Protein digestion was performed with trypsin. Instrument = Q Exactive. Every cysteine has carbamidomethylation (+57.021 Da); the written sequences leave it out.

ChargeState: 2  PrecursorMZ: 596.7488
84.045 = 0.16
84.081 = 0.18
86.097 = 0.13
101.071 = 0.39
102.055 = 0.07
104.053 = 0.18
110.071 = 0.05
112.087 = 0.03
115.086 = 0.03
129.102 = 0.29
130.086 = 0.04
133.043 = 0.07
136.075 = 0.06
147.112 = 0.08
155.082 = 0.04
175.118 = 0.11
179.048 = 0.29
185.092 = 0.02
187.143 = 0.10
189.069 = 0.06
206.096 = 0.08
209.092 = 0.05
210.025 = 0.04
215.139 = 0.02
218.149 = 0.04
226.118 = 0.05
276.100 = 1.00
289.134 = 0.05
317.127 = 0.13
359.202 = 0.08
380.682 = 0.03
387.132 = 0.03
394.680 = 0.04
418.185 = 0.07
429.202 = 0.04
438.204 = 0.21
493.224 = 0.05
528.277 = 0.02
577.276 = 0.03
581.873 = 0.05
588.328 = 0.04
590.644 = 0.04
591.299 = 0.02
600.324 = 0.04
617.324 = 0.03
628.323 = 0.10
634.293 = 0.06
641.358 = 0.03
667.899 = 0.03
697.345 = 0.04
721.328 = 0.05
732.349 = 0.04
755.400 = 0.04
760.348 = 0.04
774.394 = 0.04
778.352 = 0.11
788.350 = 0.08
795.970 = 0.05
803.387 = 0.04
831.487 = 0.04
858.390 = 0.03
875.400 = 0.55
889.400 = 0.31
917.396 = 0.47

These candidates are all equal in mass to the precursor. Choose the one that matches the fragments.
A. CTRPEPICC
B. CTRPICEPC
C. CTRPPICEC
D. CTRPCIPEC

Final answer: B, CTRPICEPC.

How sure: 0.98
What each peak is:
y(1)+: 179.048
y(2)+: 276.100
b(3)+: 418.185
b(5)+: 628.323
b(6)+: 788.350
b(6)++: 394.680
b(7)+: 917.396
y(3)-H2O+: 387.132
a(1)+: 133.043
a(5)+: 600.324
a(7)+: 889.400
Imm-E-H2O: 84.045
Imm-L/I: 86.097
Imm-E: 102.055
Imm-R-NH3: 112.087